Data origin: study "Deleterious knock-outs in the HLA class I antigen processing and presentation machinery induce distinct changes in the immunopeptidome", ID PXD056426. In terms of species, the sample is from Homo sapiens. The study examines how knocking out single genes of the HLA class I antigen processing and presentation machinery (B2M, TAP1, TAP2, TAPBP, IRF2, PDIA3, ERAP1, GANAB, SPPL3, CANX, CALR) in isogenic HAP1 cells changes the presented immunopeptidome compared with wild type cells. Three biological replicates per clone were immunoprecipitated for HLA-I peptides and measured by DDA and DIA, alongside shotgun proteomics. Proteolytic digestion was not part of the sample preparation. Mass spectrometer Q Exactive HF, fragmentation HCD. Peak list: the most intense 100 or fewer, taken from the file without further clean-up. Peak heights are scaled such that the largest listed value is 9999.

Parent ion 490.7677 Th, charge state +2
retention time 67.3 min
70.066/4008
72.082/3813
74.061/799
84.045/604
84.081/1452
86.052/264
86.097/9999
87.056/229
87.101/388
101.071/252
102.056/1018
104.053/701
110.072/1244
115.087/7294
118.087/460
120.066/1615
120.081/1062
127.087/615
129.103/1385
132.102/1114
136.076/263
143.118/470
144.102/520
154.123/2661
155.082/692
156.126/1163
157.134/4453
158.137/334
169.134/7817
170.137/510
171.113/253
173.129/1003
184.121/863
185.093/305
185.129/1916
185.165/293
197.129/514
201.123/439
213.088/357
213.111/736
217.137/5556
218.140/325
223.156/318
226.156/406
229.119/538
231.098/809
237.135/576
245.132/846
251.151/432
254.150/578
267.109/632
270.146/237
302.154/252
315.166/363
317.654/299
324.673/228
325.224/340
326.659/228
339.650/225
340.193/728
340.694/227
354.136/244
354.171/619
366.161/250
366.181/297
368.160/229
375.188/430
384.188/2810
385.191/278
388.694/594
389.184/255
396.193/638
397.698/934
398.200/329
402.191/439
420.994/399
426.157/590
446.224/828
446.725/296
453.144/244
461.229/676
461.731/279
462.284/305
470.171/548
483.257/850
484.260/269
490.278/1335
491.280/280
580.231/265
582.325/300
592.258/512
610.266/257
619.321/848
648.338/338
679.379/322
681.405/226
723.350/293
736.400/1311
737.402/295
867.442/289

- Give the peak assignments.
  y1 118.09
y3 384.19
y4 483.26
y5 582.33
y6 679.38
y6++ 340.19
y7 736.40
y8 867.44
b2 245.13
b3 302.15
y2-H2O 229.12
y3-H2O 366.18
a2 217.14
int GPV 254.15
int MGPV 385.19
imm P 70.07
imm V 72.08
imm E-H2O 84.05
imm L/I 86.10
imm E 102.06
imm M 104.05
imm H 110.07
imm L/I isotope 87.10
a2 isotope 218.14
y6++ isotope 340.69
y4 isotope 484.26
y7 isotope 737.40

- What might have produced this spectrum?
  LMGPVVHEV
Confidence: 0.99

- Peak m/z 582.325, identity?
  The signal at m/z 582.325 corresponds to y5, namely the last 5 residues (VVHEV), charge 1+.